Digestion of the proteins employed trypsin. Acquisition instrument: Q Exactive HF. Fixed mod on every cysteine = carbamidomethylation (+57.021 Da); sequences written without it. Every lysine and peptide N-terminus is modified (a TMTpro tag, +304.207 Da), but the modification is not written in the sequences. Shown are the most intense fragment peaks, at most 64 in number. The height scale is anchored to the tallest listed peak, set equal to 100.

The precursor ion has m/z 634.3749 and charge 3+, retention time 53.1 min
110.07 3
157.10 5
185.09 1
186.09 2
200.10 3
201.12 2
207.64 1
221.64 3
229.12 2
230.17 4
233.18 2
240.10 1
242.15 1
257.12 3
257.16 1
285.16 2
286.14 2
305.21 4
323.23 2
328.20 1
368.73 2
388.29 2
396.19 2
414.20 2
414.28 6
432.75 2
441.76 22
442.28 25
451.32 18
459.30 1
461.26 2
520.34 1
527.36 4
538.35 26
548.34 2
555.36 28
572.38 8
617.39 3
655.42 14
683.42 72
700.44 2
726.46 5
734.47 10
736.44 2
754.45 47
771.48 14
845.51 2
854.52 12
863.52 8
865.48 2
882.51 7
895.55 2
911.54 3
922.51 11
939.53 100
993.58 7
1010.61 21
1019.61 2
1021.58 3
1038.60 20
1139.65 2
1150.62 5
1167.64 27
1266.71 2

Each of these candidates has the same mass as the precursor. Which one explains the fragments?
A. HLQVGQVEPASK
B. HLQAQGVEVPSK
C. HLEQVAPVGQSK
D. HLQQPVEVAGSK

Option B. Looking at matched b and y ions, we get 6 for A, 16 for B, 6 for C and 7 for D.

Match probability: 0.99
Marked peaks:
  110.07 imm(H)
  157.10 internal GV
  185.09 internal PS
  186.09 internal QG
  200.10 internal QA
  201.12 internal VE-28
  221.64 b1(2+)
  229.12 internal VE
  242.15 internal LQ
  257.12 internal AQG
  285.16 internal QGV
  286.14 internal GVE
  305.21 tag ion
  368.73 b4-18(2+)
  414.20 internal QGVE
  414.28 a1
  432.75 b5-18(2+)
  441.76 b5(2+)
  442.28 b1
  451.32 y1
  461.26 b6-18(2+)
  520.34 y2-18
  527.36 a2
  538.35 y2
  555.36 b2
  617.39 y3-18
  655.42 a3
  683.42 b3
  726.46 a4
  734.47 y4
  736.44 b4-18
  754.45 b4
  845.51 y5-18
  854.52 a5
  863.52 y5
  865.48 b5-17
  882.51 b5
  911.54 a6
  922.51 b6-17
  939.53 b6
  1010.61 a7
  1019.61 y7
  1021.58 b7-17
  1038.60 b7
  1139.65 a8
  1150.62 b8-17
  1167.64 b8
  1266.71 b9